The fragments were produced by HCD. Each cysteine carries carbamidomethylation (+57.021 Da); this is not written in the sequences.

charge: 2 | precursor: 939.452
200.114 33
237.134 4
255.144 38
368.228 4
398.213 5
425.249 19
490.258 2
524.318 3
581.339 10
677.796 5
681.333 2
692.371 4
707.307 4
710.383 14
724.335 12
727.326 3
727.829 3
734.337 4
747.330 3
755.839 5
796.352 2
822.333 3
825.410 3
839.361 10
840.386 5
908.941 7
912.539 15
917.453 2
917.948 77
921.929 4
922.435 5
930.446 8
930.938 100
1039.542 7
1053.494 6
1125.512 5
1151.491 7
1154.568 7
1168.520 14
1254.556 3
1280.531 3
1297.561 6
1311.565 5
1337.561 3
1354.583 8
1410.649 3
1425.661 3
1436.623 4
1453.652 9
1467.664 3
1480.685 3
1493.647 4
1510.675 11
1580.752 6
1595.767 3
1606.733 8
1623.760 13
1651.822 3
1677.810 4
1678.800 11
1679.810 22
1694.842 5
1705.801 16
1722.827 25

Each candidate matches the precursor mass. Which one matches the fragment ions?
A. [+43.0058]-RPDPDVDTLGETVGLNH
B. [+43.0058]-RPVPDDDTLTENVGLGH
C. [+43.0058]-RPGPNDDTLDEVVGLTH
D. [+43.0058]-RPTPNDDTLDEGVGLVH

(D)
Matching the b and y ions to the spectrum gives 3 for A, 3 for B, 3 for C and 26 for D.

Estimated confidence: almost certain
Peak labels: y2 at 255.144; y3 at 368.228; y4 at 425.249; y5 at 524.318; y6 at 581.339; y7 at 710.383; y8 at 825.410; y10 at 1039.542; y11 at 1154.568; y14 at 1480.685; y16 at 1678.800; b1 at 200.114; b3 at 398.213; b6 at 724.335; b7 at 839.361; b9 at 1053.494; b10 at 1168.520; b11 at 1297.561; b12 at 1354.583; b12 2+ at 677.796; b13 at 1453.652; b13 2+ at 727.326; b14 at 1510.675; b14 2+ at 755.839; b15 at 1623.760; b16 at 1722.827; y2-H2O at 237.134; y7-H2O at 692.371; b6-NH3 at 707.307; b7-NH3 at 822.333; b10-NH3 at 1151.491; b11-NH3 at 1280.531; b12-NH3 at 1337.561; b13-NH3 at 1436.623; b14-NH3 at 1493.647; b14-NH3 2+ at 747.330; b15-NH3 at 1606.733; b16-NH3 at 1705.801; a13 at 1425.661; a15 at 1595.767; parent-H2O 2+ at 930.446; parent-NH3 2+ at 930.938; b13 2+ 13C at 727.829; y16 13C at 1679.810